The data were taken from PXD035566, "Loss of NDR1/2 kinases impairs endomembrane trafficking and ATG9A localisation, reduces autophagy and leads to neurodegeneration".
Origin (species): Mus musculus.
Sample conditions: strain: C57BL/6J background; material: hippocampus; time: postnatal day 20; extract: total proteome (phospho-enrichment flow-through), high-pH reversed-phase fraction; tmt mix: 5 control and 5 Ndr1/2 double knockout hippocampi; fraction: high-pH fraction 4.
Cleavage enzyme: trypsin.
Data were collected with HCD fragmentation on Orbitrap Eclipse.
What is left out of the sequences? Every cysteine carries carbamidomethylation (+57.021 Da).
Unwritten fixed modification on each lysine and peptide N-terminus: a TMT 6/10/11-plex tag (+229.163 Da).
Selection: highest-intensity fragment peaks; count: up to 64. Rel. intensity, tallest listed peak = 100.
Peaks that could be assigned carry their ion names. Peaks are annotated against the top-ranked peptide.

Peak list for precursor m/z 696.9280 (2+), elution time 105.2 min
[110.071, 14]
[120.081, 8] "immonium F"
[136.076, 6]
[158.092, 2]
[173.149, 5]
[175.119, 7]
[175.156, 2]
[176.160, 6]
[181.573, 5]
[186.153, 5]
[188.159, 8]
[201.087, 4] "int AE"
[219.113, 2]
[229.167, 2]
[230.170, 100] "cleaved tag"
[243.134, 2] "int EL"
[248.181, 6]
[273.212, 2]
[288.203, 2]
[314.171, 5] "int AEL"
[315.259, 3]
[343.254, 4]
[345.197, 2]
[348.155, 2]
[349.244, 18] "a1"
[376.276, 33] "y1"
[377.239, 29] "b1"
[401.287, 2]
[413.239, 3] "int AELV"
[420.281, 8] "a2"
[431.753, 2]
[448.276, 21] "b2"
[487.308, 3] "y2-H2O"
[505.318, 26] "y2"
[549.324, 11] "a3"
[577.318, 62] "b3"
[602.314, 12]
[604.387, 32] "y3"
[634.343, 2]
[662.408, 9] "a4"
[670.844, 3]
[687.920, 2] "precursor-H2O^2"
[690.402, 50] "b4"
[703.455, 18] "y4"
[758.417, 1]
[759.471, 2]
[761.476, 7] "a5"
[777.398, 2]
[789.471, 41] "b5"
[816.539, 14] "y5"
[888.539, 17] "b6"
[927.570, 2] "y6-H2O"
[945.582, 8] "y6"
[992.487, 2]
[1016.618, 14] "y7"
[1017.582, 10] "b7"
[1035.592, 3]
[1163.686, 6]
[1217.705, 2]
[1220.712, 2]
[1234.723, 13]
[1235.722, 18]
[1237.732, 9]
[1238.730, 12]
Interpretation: FAELVVEK
Confidence: 0.99
PTMs: only the fixed ones
Molecular formula: C60[13C]8H111N11[15N]2O17
Calculated mass: 1391.8430 Da
Mass error: -1.1 ppm
Intensity explained: 76%
Backbone bonds with an ion: 7 of 7
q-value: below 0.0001
Source protein: Protocadherin-19 (Pcdh19, Q80TF3)